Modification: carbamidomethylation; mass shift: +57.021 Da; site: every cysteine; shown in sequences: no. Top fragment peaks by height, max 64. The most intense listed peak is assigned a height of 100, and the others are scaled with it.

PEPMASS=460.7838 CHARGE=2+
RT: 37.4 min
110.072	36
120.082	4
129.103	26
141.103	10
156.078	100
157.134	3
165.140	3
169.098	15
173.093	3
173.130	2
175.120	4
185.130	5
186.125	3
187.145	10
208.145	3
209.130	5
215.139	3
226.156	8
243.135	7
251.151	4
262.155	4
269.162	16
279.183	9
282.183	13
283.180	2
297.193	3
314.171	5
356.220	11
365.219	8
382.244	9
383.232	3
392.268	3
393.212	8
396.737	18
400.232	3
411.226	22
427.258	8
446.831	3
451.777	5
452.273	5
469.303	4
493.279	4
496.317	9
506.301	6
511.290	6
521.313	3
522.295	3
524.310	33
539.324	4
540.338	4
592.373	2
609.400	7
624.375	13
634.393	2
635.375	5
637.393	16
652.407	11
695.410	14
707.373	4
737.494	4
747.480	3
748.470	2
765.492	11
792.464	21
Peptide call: KPALELLH (99%)
Mods: none
Backbone bonds with an ion: 7 of 7
Protein: Small ribosomal subunit protein mS29 (DAP3, P51398)
Taxon: Homo sapiens
Assigned peaks:
Imm-H: 110.07
PA-CO internal: 141.10
y1: 156.08
AL-CO internal: 157.13
PA internal: 169.10
AL internal: 185.13
b2-H2O: 208.15
b2-NH3: 209.13
LE-CO internal: 215.14
b2: 226.16
LE internal: 243.14
y2-H2O: 251.15
y2: 269.16
b3-H2O: 279.18
PAL internal: 282.18
b3: 297.19
ALE internal: 314.17
LEL internal: 356.22
y3: 382.24
b4-H2O: 392.27
y7^2: 396.74
PALE internal: 411.23
ALEL internal: 427.26
precursor-H2O^2: 451.78
precursor-NH3^2: 452.27
LELL internal: 469.30
y4-H2O: 493.28
y4: 511.29
b5-H2O: 521.31
b5-NH3: 522.30
PALEL internal: 524.31
b5: 539.32
y5: 624.38
b6-H2O: 634.39
b6-NH3: 635.38
PALELL internal: 637.39
b6: 652.41
y6: 695.41
a7: 737.49
b7-H2O: 747.48
b7-NH3: 748.47
b7: 765.49
y7: 792.46

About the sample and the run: Sample from Homo sapiens. Fragmentation: HCD.